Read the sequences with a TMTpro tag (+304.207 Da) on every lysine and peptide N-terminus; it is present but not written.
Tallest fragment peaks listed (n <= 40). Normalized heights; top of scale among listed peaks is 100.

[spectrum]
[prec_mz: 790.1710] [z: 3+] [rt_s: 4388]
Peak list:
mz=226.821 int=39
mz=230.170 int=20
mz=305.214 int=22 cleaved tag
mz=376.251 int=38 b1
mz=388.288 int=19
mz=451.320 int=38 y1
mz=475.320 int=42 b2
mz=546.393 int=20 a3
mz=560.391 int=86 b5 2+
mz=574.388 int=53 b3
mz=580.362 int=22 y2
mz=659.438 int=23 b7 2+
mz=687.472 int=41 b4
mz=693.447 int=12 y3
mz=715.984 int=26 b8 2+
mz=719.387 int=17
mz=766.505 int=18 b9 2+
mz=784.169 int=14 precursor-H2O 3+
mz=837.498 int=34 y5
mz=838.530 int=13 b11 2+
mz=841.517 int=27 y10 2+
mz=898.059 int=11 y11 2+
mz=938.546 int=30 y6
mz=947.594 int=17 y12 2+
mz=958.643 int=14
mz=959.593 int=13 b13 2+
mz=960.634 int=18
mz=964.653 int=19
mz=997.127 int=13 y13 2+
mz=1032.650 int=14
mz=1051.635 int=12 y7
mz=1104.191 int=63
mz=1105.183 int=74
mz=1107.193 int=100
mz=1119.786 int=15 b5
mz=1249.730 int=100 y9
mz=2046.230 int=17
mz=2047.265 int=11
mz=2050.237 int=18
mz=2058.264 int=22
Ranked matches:
1. AVVIKPTLTGSLEK (prob. 0.99)
Molecular formula: C90[13C]21H193N19[15N]6O29
Share of listed intensity explained: 62%
Cleavages seen: 11 of 13
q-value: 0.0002
Neutral mass: 2367.491 Da

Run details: Proteolysis was carried out with trypsin. Measurements were performed with Orbitrap Fusion Lumos as the instrument.